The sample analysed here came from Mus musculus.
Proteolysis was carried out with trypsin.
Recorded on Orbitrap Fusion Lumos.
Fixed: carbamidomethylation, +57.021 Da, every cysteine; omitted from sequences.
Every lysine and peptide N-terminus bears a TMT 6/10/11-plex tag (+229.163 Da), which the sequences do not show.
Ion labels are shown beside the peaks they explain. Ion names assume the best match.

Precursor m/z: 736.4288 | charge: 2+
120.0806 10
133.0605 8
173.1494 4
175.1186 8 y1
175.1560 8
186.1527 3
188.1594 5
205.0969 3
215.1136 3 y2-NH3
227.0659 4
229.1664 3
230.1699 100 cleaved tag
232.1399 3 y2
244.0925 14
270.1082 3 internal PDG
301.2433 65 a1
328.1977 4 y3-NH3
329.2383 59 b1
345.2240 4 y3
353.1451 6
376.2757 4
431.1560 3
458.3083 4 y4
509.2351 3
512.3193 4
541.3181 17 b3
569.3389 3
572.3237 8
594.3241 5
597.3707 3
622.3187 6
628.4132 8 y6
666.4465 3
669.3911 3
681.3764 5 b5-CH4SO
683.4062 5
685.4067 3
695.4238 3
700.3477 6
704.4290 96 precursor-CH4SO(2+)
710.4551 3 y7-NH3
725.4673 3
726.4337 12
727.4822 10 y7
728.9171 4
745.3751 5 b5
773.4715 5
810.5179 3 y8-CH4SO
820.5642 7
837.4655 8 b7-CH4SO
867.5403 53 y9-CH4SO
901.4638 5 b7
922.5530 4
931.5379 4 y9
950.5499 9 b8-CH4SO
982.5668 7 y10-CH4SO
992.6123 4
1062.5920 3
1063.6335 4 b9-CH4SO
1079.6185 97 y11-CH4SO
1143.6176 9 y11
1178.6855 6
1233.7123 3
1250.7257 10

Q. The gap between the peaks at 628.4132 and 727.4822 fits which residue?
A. The gap amounts to 99.0690; the matching residue is valine (V) at residue mass 99.0684.

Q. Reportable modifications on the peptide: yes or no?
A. Yes, it bears oxidation on M5.

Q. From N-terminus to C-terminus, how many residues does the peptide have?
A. It has 12 residues.

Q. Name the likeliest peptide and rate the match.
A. VPDGM(ox)VGLIIGR
Posterior probability: 0.99